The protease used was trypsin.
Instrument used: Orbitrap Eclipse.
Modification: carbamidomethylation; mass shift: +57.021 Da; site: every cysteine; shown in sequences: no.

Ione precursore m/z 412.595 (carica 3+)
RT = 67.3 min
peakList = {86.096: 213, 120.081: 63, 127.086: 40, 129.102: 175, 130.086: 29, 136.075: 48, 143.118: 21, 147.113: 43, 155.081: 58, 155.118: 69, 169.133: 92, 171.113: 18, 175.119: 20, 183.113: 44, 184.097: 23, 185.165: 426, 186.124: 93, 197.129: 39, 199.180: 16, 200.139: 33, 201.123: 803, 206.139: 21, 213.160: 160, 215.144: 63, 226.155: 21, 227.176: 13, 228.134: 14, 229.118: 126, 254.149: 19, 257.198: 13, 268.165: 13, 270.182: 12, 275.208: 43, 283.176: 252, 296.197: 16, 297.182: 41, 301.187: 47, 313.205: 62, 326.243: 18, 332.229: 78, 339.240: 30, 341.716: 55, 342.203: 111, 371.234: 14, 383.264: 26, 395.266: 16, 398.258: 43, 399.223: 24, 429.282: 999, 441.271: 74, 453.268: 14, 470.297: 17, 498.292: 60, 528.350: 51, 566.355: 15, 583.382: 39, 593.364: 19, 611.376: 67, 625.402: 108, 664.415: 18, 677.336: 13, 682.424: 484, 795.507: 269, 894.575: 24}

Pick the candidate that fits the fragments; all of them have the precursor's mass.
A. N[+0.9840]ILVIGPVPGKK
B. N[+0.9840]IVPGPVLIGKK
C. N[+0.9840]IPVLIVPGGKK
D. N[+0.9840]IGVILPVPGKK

Answer: A (N[+0.9840]ILVIGPVPGKK). Counting the matched b and y ions gives 17 for A, 4 for B, 4 for C and 11 for D.

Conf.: 98%
Fragment annotation: [(86.096, "imm. L/I"), (127.086, "int GP-28"), (129.102, "y1-18"), (130.086, "y1-17"), (143.118, "int IG-28"), (147.113, "y1"), (155.081, "int GP"), (169.133, "int PV-28"), (171.113, "int IG"), (185.165, "int LV-28"), (186.124, "int GK"), (197.129, "int PV"), (199.180, "int IL-28"), (201.123, "a2"), (213.160, "int LV"), (215.144, "y4^2"), (227.176, "int IL"), (229.118, "b2"), (254.149, "int GPV"), (257.198, "y2-18"), (268.165, "int IGP"), (270.182, "int VIG"), (275.208, "y2"), (283.176, "int PGK"), (313.205, "y6^2"), (326.243, "int ILV"), (332.229, "y3"), (341.716, "y7^2"), (342.203, "b3"), (383.264, "int LVIG"), (398.258, "y8^2"), (429.282, "y4"), (441.271, "b4"), (528.350, "y5"), (583.382, "a6"), (593.364, "b6-18"), (611.376, "b6"), (625.402, "y6"), (682.424, "y7"), (795.507, "y8"), (894.575, "y9")]